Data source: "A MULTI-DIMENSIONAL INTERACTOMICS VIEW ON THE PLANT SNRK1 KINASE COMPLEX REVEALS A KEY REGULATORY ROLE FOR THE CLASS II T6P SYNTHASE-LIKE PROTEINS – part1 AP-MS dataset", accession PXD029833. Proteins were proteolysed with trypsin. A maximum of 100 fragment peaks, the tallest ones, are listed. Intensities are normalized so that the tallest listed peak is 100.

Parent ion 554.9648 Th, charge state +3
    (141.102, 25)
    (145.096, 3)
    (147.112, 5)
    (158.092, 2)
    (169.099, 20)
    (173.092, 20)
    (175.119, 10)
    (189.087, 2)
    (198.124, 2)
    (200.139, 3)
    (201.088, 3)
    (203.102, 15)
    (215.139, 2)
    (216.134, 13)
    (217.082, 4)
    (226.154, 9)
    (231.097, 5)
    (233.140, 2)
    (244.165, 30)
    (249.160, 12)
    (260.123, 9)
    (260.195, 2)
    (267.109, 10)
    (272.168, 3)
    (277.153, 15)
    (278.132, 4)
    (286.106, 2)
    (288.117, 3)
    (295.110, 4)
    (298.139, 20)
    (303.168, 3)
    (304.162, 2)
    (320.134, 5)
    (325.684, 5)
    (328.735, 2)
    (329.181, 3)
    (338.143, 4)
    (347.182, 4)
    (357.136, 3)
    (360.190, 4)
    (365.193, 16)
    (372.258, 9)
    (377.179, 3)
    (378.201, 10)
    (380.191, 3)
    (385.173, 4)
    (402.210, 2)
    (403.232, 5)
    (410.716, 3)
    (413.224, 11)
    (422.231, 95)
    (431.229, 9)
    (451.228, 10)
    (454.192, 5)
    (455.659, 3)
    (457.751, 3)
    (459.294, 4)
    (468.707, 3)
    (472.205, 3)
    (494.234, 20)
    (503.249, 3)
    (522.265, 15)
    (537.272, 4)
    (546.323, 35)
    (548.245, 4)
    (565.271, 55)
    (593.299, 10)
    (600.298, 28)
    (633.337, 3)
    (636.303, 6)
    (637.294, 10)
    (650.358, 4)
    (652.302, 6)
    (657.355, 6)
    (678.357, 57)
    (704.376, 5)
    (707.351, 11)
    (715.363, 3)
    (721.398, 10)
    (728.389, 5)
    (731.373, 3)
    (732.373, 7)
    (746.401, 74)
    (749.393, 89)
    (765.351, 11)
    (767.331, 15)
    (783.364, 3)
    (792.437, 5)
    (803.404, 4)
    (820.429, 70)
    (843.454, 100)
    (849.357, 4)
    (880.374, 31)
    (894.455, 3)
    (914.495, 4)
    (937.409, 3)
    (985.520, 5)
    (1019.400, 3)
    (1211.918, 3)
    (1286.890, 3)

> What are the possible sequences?
NLHEALAAPAESSKPK
Estimated probability: 99%
Other possibilities: n/a

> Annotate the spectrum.
141.102 [AP-CO internal]; 147.112 [y1]; 169.099 [AP internal]; 173.092 [EA-CO internal]; 189.087 [ES-CO internal]; 198.124 [SK-H2O internal]; 200.139 [a2]; 201.088 [EA internal]; 216.134 [SK internal]; 217.082 [ES internal]; 226.154 [y2-H2O]; 244.165 [y2]; 267.109 [HE internal]; 288.117 [AES internal]; 298.139 [PAE internal]; 303.168 [SSK internal]; 320.134 [HEA-H2O internal]; 329.181 [y6-H2O^2]; 338.143 [HEA internal]; 347.182 [b3-H2O]; 365.193 [b3]; 372.258 [y3]; 380.191 [LHE internal]; 385.173 [PAES internal]; 410.716 [b8^2]; 413.224 [y8-H2O^2]; 422.231 [y8^2]; 451.228 [LHEA internal]; 457.751 [y9^2]; 459.294 [y4]; 472.205 [PAESS internal]; 494.234 [b4]; 537.272 [a5]; 546.323 [y5]; 548.245 [b5-NH3]; 565.271 [b5]; 600.298 [PAESSK internal]; 650.358 [a6]; 657.355 [y6-H2O]; 678.357 [b6]; 721.398 [a7]; 728.389 [y7-H2O]; 746.401 [y7]; 749.393 [b7]; 792.437 [a8]; 803.404 [b8-NH3]; 820.429 [b8]; 843.454 [y8]; 914.495 [y9]; 985.520 [y10]

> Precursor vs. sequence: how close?
By calculation the m/z is 554.9652, which means an error of -0.7 ppm.

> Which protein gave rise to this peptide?
Protein METHYLENE BLUE SENSITIVITY 2 (MBS2, Q9FFD8), residues 80 to 95.

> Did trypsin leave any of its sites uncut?
No.

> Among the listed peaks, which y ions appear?
y1, y2, y3, y4, y5, y7, y8, y9 and y10.